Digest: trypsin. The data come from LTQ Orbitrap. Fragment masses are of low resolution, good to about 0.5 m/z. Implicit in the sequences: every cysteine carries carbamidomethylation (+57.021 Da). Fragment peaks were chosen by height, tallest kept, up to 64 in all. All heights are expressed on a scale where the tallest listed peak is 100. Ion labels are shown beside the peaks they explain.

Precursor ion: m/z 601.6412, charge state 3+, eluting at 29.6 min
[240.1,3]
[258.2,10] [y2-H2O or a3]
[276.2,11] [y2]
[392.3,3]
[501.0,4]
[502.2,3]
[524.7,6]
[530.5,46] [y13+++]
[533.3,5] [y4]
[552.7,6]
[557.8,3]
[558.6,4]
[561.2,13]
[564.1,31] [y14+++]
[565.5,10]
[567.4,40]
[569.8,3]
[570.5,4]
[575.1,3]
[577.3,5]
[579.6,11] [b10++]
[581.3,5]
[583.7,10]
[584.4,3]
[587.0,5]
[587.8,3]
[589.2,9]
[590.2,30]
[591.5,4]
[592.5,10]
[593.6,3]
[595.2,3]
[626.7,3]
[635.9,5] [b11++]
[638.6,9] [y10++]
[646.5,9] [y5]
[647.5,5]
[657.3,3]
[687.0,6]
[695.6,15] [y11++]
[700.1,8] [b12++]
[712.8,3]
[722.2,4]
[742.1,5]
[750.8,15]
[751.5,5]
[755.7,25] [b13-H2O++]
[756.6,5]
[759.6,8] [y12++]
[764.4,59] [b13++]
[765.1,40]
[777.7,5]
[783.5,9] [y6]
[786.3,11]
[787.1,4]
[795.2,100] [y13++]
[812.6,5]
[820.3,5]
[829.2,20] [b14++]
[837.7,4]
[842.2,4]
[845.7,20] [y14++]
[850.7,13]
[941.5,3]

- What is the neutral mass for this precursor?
  Mass (neutral) 1801.902 Da, computed as (m/z − 1.00728) × 3.

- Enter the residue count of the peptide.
  Its length is 15 residues.

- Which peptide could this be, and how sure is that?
  LTAQNHQNLHIQEEK
P(correct): 99%
Other possibilities: n/a

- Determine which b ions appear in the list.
  b10, b11, b12, b13 and b14.

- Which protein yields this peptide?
  Deoxynucleotidyltransferase terminal-interacting protein 2 (Dnttip2, Q8R2M2), residues 269 to 283.

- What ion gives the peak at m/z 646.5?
  The signal at m/z 646.5 is annotated y5: the last 5 residues (IQEEK), charge 1+.

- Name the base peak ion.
  For m/z 795.2, the assignment is y13++: the last 13 residues (AQNHQNLHIQEEK), charge 2+.